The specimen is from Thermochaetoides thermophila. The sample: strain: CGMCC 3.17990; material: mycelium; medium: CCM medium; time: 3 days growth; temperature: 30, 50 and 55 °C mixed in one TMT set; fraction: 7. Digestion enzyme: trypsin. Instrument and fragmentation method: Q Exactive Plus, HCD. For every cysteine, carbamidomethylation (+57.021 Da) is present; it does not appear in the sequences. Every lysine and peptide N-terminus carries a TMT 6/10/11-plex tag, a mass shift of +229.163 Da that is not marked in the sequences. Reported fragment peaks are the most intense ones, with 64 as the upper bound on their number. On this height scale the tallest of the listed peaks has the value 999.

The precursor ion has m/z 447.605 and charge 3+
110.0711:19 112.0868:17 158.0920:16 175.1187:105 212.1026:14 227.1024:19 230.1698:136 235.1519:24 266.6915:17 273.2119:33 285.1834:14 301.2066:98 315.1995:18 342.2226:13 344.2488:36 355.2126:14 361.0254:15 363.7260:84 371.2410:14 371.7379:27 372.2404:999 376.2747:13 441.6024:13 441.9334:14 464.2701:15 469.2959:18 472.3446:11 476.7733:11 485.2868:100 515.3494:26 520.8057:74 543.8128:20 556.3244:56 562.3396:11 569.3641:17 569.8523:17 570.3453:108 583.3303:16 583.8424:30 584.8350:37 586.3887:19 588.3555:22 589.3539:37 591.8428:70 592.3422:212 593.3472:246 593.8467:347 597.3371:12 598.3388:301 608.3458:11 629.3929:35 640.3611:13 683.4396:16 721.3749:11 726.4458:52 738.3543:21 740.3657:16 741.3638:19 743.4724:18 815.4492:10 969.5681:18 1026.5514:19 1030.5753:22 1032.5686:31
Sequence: AAPEPNKR - 99%
Chemical formula: C53[13C]8H103N15[15N]2O16
Calculated monoisotopic mass: 1339.7978 Da
Matched intensity: 61%
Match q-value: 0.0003
Protein's organism: Chaetomium thermophilum
Neutral mass: 1339.793 Da
Order not shown by the fragments: P5-N6
Peak identities:
112.0868  imm. R-NH3
158.0920  y1-NH3
175.1187  y1
212.1026  internal PN
227.1024  internal PE
230.1698  cleaved tag
266.6915  y2++
273.2119  a1
301.2066  b1
315.1995  y3-NH3++
344.2488  a2
363.7260  y4-NH3++
372.2404  b2
441.6024  precursor-H2O+++
441.9334  precursor-NH3+++
469.2959  b3
476.7733  y6-NH3++
485.2868  y6++
515.3494  y2-NH3
520.8057  y7++
569.3641  internal PNK
570.3453  a4
598.3388  b4
629.3929  y3-NH3
726.4458  y4-NH3
743.4724  y4
969.5681  y6